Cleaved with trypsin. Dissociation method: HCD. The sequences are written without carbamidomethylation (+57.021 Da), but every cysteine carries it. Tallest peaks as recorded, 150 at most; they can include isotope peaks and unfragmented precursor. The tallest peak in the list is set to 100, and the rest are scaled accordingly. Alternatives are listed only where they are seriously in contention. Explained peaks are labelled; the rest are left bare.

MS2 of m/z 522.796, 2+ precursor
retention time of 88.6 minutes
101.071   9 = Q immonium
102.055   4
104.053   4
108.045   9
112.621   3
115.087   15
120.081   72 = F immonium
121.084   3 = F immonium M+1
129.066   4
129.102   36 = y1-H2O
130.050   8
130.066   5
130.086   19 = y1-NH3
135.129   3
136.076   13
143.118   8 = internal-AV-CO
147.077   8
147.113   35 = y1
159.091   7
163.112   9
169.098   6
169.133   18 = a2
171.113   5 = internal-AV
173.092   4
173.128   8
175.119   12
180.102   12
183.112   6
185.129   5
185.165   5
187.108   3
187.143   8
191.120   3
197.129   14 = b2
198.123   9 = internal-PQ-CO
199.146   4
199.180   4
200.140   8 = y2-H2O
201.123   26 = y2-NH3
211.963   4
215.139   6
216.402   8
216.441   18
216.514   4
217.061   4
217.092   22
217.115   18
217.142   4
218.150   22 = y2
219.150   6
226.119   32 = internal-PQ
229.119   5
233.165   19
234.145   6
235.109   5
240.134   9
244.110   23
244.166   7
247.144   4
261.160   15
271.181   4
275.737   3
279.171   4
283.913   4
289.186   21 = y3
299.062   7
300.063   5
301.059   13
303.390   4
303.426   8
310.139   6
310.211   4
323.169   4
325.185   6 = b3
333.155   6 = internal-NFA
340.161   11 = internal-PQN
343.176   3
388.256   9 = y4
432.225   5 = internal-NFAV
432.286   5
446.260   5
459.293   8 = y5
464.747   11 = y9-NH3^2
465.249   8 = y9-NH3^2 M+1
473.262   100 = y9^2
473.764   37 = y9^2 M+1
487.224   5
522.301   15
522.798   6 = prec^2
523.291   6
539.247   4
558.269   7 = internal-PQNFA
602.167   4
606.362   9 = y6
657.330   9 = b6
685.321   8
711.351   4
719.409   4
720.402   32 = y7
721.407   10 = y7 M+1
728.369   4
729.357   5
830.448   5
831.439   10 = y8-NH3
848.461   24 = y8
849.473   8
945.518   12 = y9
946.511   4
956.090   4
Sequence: VPQNFAVAAK
Chance of being right: 99%
Other possibilities: -
Modified residues: none
Monoisotopic mass: 1043.5764 Da
Explained intensity: 56%
Neutral mass: 1043.577 Da
Termini: one end was not made by the enzyme